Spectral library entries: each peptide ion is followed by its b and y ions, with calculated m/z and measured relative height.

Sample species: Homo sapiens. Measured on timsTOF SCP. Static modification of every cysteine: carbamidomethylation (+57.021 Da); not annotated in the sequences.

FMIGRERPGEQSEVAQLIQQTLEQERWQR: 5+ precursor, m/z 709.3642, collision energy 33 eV
489.257: 58 y3
494.263: 20 b8^2
516.255: 67 y7^2
572.797: 48 y8^2
587.295: 47 b10^2
605.323: 16 b5
623.320: 31 y9^2
645.358: 45 y4
651.325: 42 b11^2
687.350: 91 y10^2
734.365: 14 b6
751.379: 100 y11^2
759.362: 78 b13^2
807.921: 68 y12^2
808.896: 42 b14^2
844.415: 83 b15^2
864.463: 47 y13^2
908.444: 44 b16^2
928.492: 68 y14^2

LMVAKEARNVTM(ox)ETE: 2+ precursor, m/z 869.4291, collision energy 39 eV
245.132: 100 b2
249.108: 48 y2
344.200: 58 b3
378.151: 94 y3
415.237: 87 b4
525.186: 96 y4
626.234: 35 y5
672.375: 75 b6
1066.483: 88 y9
1112.625: 72 b10

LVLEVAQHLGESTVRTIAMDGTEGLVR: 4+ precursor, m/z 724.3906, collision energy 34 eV
213.160: 56 b2
274.187: 12 y2
287.171: 22 y5^2
326.244: 48 b3
444.293: 36 y4
455.286: 56 b4
554.355: 54 b5
573.336: 51 y5
625.392: 10 b6
674.383: 100 y6
731.405: 61 y7
753.451: 64 b7
846.432: 29 y8
853.449: 40 y16^2
890.509: 21 b8
946.481: 33 y18^2
1003.023: 84 y19^2
1048.509: 42 y10

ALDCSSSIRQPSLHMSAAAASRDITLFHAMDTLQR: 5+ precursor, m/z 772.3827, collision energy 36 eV
300.155: 100 b3
303.178: 29 y2
416.262: 39 y3
460.186: 56 b4
486.240: 83 y8^2
517.309: 30 y4
547.218: 37 b5
559.774: 21 y9^2
616.316: 39 y10^2
632.336: 75 y5
634.250: 45 b6
651.809: 59 b12^2
708.351: 41 b13^2
723.382: 34 y12^2
763.377: 17 y6
776.880: 29 b14^2
834.366: 25 b8
834.414: 51 y7
842.401: 15 b15^2
885.917: 13 b16^2
902.462: 19 y15^2
937.981: 19 y16^2
971.473: 53 y8
973.499: 28 y17^2
1044.536: 29 y19^2
1088.052: 26 y20^2
1118.526: 35 b10
1118.541: 12 y9
1153.573: 31 y21^2

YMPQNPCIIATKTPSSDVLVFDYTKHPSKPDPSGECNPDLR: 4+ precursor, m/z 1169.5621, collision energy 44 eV
288.203: 97 y2
295.111: 79 b2
524.230: 63 y9^2
634.265: 82 b5
678.796: 100 y12^2
834.886: 94 y15^2
903.415: 96 y16^2

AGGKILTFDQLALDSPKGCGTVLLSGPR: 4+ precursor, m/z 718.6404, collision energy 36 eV
272.172: 48 y2
314.182: 100 b4
329.193: 39 y3
416.225: 35 y4
427.266: 44 b5
529.309: 76 y5
540.350: 40 b6
641.398: 38 b7
642.393: 99 y6
671.369: 51 y13^2
714.885: 74 y14^2
741.462: 15 y7
814.438: 7 b16^2
828.941: 51 y16^2
842.509: 30 y8
864.459: 78 y17^2
899.531: 39 y9
903.493: 15 b9
985.030: 41 y19^2
1031.552: 29 b10
1059.562: 21 y10
1116.078: 37 y21^2
1116.583: 30 y11
1341.731: 26 y13

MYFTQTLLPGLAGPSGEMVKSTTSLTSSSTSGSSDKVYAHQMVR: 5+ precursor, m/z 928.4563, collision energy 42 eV
274.187: 81 y2
295.111: 66 b2
405.228: 79 y3
442.180: 45 b3
533.286: 51 y4
543.227: 64 b4
566.308: 76 y9^2
623.822: 42 y10^2
670.345: 33 y5
671.286: 38 b5
739.364: 100 y13^2
741.382: 87 y6
772.333: 35 b6
782.880: 71 y14^2
885.417: 49 b7
904.446: 11 y7
920.436: 49 y17^2
963.952: 38 y18^2
998.502: 47 b8
1003.514: 86 y8
1014.476: 59 y19^2

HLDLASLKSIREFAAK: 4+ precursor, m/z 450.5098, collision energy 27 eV
218.150: 34 y2
251.150: 46 b2
366.177: 75 b3
417.745: 55 y7^2
461.261: 33 y8^2
479.261: 98 b4
525.309: 94 y9^2
550.298: 100 b5
581.851: 19 y10^2
637.330: 96 b6
721.399: 28 y6
878.509: 7 b8
921.515: 22 y8
1162.694: 25 y10

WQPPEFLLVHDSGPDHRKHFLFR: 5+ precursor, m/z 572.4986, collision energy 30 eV
315.145: 27 b2
322.187: 20 y2
360.203: 55 y5^2
435.271: 26 y3
502.301: 41 y7^2
509.251: 26 b4
570.831: 48 y8^2
582.340: 36 y4
676.870: 20 y10^2
705.381: 22 y11^2
719.399: 38 y5
748.897: 100 y12^2
806.411: 33 y13^2
847.494: 30 y6
874.940: 21 y14^2
924.474: 26 y15^2
1037.558: 20 y17^2
1111.093: 4 y18^2
1342.680: 9 b22^2

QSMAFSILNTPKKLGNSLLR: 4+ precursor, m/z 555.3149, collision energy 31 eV
347.138: 77 b3
450.785: 28 y8^2
488.319: 29 y4
514.832: 22 y9^2
563.359: 31 y10^2
602.362: 34 y5
613.883: 91 y11^2
652.276: 68 b6
659.383: 57 y6
670.904: 43 y12^2
727.446: 100 y13^2
772.468: 37 y7
783.988: 70 y14^2
827.504: 42 y15^2
900.562: 13 y8
936.557: 38 y17^2
1125.710: 61 y10